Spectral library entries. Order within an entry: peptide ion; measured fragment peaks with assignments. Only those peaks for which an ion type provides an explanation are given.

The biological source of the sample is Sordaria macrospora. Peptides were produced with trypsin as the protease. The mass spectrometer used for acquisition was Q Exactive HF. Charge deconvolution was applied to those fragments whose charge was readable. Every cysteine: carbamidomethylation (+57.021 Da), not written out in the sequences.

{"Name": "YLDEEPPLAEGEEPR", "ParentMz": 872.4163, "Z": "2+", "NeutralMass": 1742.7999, "msms": [[183.149, 8, "internal PL-CO"], [201.125, 10, "internal LD-CO"], [211.144, 8, "internal PL"], [229.119, 6, "internal LD"], [245.078, 5, "internal DE"], [272.172, 11, "y2"], [282.182, 9, "internal PLA"], [587.275, 5, "y5"], [716.324, 9, "y6"], [787.357, 15, "y7"], [900.435, 5, "y8"], [997.496, 34, "y9"], [1094.549, 100, "y10"], [1205.562, 3, "y11-H2O"], [1223.596, 3, "y11"], [1343.620, 5, "b12"]]}
Chance of being right: 0.90